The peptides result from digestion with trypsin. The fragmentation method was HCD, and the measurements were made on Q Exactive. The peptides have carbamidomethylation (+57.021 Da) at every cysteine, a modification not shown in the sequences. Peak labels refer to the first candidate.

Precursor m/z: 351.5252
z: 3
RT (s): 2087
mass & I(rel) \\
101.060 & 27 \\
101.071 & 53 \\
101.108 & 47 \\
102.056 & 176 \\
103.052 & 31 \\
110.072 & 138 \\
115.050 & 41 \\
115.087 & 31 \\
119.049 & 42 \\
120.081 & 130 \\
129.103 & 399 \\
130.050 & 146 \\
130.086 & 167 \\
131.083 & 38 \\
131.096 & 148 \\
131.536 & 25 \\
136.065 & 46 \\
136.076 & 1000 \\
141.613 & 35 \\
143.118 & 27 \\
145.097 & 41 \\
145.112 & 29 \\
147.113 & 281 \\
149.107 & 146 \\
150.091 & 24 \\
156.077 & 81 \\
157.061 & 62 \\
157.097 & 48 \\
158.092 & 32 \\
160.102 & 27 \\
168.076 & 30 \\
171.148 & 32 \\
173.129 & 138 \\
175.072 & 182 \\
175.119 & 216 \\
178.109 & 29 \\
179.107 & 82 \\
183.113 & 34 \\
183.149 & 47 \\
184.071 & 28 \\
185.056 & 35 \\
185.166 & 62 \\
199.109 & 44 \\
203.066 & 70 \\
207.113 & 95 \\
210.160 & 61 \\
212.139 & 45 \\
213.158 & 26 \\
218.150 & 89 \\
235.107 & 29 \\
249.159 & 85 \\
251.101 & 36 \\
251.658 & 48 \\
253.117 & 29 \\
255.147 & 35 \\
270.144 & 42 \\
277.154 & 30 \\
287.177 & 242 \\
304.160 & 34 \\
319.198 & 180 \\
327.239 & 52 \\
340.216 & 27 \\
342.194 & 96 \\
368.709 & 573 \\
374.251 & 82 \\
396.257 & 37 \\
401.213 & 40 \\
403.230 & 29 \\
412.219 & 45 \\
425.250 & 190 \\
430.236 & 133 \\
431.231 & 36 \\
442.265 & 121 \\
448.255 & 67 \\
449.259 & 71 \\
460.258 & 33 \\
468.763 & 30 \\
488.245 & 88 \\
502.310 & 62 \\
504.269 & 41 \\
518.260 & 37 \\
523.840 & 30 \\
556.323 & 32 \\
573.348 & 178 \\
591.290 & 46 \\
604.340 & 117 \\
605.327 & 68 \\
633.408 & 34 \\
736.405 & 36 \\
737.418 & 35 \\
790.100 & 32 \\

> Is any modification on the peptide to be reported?
The answer is no.

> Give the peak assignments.
* 101.108 = a(1)
* 102.056 = immonium E
* 129.103 = y(1)-H2O
* 130.086 = y(1)-NH3
* 136.076 = immonium Y
* 147.113 = y(1)
* 160.102 = y(3)++
* 210.160 = b(2)-H2O
* 218.150 = y(2)
* 319.198 = y(3)
* 327.239 = b(3)
* 442.265 = b(4)
* 605.327 = b(5)

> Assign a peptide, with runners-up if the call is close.
1. KVVDYETAK (very strong)